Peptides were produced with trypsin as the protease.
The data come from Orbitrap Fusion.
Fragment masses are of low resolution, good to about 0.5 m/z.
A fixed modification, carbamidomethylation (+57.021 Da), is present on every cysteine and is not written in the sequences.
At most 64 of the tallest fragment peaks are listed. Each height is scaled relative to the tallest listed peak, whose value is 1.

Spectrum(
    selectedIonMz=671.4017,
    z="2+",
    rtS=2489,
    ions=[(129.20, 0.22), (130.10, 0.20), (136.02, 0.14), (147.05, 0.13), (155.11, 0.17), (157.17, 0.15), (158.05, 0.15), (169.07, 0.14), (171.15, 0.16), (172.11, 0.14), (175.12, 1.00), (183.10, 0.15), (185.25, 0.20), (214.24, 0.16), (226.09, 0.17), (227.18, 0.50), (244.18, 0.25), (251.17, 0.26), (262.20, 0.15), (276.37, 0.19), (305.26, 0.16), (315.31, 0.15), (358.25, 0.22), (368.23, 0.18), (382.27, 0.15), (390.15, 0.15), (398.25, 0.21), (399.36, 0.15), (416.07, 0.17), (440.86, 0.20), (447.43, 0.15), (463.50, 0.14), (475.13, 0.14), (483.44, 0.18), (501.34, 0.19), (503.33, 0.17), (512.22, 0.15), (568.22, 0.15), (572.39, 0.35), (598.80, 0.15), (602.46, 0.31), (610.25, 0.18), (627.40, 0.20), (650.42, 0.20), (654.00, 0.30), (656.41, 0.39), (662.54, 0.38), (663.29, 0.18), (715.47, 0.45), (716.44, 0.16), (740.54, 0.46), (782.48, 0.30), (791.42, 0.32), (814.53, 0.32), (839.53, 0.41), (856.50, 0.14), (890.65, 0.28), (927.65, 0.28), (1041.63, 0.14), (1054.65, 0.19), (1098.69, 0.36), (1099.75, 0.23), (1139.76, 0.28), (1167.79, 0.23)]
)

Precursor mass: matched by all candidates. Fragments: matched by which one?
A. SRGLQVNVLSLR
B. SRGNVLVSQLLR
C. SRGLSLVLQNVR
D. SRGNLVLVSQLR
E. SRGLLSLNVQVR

D, i.e. SRGNLVLVSQLR. Matched b and y ions stand at 7 for A, 10 for B, 7 for C, 17 for D and 7 for E.

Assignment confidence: near certain, 99%
Fragment ions: y1 (175.12), y4 (503.33), y5 (602.46), y6 (715.47), y6++ (358.25), y7 (814.53), y8 (927.65), y9 (1041.63), y10 (1098.69), b2 (244.18), b6 (627.40), b7 (740.54), b8 (839.53), b10 (1054.65), b11 (1167.79), y1-H2O (157.17), b2-H2O (226.09), b2-NH3 (227.18), a11 (1139.76), b4-NH3 or y3-H2O (398.25), parent-H2O++ (662.54), y6 13C (716.44), y10 13C (1099.75)